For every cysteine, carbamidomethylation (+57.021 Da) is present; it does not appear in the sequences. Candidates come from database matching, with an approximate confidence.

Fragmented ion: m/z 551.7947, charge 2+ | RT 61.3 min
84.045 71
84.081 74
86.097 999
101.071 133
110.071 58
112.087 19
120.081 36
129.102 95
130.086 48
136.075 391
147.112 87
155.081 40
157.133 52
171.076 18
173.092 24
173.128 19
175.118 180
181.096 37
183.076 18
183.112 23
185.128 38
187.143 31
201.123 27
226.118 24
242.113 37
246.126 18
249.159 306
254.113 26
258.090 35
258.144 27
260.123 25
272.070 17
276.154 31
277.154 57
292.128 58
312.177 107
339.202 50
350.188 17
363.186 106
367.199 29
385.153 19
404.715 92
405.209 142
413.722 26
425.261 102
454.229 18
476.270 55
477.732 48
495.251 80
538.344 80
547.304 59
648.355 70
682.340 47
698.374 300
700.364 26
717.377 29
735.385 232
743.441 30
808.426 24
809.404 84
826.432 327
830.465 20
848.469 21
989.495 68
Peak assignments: y1 +R 175.12 | y2 +H 312.18 | y3 +L 425.26 | y4 +L 538.34 | y5 +C 698.37 | y6 +Q 826.43 | y6^2+ 413.72 | y7 +Y 989.50 | y7^2+ 495.25 | b2 +LY 277.15 | b3 +Q 405.21 | y6-NH3 809.40 | a2 249.16 | internal YQ 292.13 | imm(Q-NH3) 84.05 | imm(L/I) 86.10 | imm(Q) 101.07 | imm(H) 110.07 | imm(R-NH3) 112.09 | imm(Y) 136.08
Proposed sequence: LYQCLLHR, probability 99%
Mods: only the fixed ones | Molecular formula: C49H79N15O12S | Theoretical neutral mass: 1101.5753 Da | Error: -0.4 ppm | Intensity explained: 65% | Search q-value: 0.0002 | Protein: X-ray repair cross-complementing protein 5 (Xrcc5, P27641) | Precursor neutral mass: 1101.575 Da

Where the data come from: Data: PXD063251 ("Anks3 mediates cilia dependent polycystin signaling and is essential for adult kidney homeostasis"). Organism of origin: Mus musculus. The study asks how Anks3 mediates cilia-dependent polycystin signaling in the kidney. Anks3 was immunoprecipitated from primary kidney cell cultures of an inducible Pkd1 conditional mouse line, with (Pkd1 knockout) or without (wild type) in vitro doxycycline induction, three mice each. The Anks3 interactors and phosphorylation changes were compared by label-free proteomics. The sample was digested using trypsin. The peptides were measured on Q Exactive Plus.